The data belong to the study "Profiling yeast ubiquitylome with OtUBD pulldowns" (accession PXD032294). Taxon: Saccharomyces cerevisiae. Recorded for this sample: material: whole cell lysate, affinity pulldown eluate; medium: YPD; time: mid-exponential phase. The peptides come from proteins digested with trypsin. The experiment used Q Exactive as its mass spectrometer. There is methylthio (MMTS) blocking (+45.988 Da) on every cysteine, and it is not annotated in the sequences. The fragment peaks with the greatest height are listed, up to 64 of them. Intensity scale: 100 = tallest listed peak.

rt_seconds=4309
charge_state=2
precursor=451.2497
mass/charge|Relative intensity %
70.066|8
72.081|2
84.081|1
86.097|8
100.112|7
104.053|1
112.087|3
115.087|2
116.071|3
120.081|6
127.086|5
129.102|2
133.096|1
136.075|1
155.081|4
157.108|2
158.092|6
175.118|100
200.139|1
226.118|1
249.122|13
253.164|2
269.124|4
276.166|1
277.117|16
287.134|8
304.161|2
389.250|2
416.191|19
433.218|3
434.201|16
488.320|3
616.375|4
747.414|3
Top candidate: GPMQVLTR
Confidence in the match: 0.99
Alternatives: n/a
PTMs: none | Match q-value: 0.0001 | Species: Saccharomyces cerevisiae | Measured neutral mass: 900.485 Da
Fragment assignments: 175.118 y1+, 70.066 immonium P, 86.097 immonium L/I, 158.092 y1-NH3+, 127.086 a2+, 155.081 b2+, 616.375 y5+, 488.320 y4+, 747.414 y6+, 112.087 immonium R-NH3, 72.081 immonium V, 389.250 y3+, 157.108 y1-H2O+, 104.053 immonium M, 276.166 y2+